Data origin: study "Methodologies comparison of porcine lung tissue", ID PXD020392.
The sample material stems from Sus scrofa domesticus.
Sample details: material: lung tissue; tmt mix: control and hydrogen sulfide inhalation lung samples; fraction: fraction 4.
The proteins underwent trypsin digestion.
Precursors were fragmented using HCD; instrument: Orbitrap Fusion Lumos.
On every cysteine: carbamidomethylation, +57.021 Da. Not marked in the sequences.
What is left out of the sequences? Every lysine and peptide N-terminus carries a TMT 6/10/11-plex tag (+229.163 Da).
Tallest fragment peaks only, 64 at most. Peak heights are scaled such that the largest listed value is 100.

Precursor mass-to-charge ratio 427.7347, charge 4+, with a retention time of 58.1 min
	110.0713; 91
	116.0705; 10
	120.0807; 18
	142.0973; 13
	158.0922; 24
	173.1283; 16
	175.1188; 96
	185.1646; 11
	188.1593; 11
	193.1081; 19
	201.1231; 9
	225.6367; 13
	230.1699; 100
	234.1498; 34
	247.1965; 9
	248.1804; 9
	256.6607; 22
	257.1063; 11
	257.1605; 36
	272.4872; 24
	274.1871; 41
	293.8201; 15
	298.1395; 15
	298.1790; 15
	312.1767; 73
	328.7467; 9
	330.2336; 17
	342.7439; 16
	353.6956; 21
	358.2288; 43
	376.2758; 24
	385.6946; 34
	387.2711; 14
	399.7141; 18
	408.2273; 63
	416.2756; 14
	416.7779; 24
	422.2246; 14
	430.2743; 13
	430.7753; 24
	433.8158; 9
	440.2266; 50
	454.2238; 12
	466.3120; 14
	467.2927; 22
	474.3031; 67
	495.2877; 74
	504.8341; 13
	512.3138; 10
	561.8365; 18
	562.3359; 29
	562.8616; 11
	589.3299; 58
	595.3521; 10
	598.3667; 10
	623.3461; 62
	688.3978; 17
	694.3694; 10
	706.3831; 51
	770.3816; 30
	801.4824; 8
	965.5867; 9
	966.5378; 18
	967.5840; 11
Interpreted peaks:
- y1, 175.12
- y2, 274.19
- y3, 387.27
- y4, 474.30
- y5, 589.33
- y6, 688.40
- y7, 801.48
- b1, 358.23
- b2, 495.29
- b3, 623.35
- b3^2+, 312.18
- b4, 770.38
- b4^2+, 385.69
- b5^2+, 454.22
- y1-17, 158.09
- y2-17, 257.16
- b4-64, 706.38
- a1, 330.23
- a2, 467.29
- a3, 595.35
- internal-SI-28, 173.13
- internal-SI, 201.12
- Imm-H, 110.07
- tag ion, 230.17
Proposed sequence: QHQM(ox)HLVDSIVR
Confidence: 99%
Mods: oxidation on M4 | Elemental formula: C70[13C]4H123N22[15N]O21S | Mass error: +0.5 ppm | Intensity explained: 59% | Residues whose order the peaks leave open: none